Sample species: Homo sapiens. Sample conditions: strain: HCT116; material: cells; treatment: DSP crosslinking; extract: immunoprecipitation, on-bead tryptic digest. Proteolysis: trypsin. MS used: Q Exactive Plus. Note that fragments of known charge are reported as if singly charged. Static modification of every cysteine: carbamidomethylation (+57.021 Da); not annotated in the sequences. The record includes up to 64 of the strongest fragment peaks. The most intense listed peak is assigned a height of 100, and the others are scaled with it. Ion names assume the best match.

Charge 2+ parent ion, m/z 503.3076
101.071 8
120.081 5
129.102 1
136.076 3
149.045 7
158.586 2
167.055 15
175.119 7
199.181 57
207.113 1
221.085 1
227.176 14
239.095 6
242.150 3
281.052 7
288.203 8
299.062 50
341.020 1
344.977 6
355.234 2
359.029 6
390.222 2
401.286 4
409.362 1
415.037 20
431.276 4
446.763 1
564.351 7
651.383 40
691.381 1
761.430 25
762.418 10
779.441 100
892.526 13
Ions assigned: 101.071 Q immonium, 136.076 Y immonium, 175.119 y1, 199.181 a2, 227.176 b2, 242.150 int(IQ), 288.203 y2, 355.234 b3, 390.222 y6²⁺, 401.286 y3, 446.763 y7²⁺, 564.351 y4, 651.383 y5, 761.430 y6-H2O, 762.418 y6-NH3, 779.441 y6, 892.526 y7
Ranked matches: {"IIQSYILR": 0.99}
Mods: none; Molecular formula: C47H80N12O12; Precursor error: -1.2 ppm; Intensity explained: 69%; Backbone bonds with an ion: 7 of 7; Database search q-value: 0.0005; Taxon: Homo sapiens; Observed mass: 1004.601 Da; Order not fixed by the main ion series: none